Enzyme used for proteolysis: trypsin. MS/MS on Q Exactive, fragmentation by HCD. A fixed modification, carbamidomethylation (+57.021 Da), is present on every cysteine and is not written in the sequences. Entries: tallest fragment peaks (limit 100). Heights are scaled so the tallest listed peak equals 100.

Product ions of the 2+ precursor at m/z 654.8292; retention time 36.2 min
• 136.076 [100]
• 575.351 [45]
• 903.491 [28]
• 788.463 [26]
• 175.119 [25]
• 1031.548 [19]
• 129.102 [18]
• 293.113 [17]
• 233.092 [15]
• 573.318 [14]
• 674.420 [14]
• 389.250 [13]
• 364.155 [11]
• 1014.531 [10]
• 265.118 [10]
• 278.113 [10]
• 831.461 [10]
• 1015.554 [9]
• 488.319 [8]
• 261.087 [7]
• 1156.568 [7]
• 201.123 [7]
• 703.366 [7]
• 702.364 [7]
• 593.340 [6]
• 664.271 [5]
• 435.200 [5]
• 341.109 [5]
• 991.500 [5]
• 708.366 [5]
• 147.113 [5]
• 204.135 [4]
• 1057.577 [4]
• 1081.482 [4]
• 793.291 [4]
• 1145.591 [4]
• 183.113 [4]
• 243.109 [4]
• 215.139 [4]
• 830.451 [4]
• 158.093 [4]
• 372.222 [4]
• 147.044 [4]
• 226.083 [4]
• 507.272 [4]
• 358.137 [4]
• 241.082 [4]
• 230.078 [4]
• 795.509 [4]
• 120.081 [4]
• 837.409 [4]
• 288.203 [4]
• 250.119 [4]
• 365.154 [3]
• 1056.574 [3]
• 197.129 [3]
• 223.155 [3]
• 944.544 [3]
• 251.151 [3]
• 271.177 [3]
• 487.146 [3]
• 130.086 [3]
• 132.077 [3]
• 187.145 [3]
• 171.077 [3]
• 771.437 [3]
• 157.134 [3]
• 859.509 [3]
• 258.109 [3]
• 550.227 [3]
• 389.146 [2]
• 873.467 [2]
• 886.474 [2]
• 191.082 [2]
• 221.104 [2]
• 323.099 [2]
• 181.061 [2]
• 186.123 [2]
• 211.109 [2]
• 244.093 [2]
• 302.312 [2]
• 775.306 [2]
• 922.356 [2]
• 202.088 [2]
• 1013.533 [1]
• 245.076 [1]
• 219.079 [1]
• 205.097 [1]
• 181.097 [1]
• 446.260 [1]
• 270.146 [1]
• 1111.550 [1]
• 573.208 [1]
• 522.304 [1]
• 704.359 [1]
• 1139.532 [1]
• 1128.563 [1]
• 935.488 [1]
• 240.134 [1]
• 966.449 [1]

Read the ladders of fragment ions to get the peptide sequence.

With m/z 654.8292 and charge 2+, the precursor has a neutral mass of 1307.644 Da.

y ladder, starting at 19.018 for water plus a proton, read from the C-terminus:
y1 175.119: +156.101 = R
y2 288.203: +113.084 = L/I
y3 389.250: +101.047 = T
y4 488.319: +99.069 = V
y5 575.351: +87.032 = S
y6 674.420: +99.069 = V
y7 788.463: +114.043 = N
y8 903.491: +115.028 = D
y9 1031.548: +128.057 = Q
y10 1145.591: +114.043 = N
Beyond the last y ion, up to the whole peptide (MH+): 163.06 = Y

The peptide in the match is YNQDNVSVTIR, at 1307.647 Da by calculation. Caveat: nothing in these steps tells L from I.

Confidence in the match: 99%
Peak annotations:
- y1, 175.12
- y2, 288.20
- y3, 389.25
- y4, 488.32
- y5, 575.35
- y6, 674.42
- y7, 788.46
- y8, 903.49
- y9, 1031.55
- y10, 1145.59
- b2, 278.11
- y1-NH3, 158.09
- y2-NH3, 271.18
- y3-NH3, 372.22
- y7-NH3, 771.44
- y9-H2O, 1013.53
- y9-NH3, 1014.53
- y9-H2O 2+, 507.27
- y10-NH3, 1128.56
- b2-NH3, 261.09
- b3-NH3, 389.15
- a2, 250.12
- int(VT-H2O), 183.11
- int(TI-CO), 187.15
- int(TI-H2O), 197.13
- int(VT), 201.12
- int(TI), 215.14
- int(DN), 230.08
- int(NQ), 243.11
- int(QD), 244.09
- int(NQD), 358.14
- Y immonium, 136.08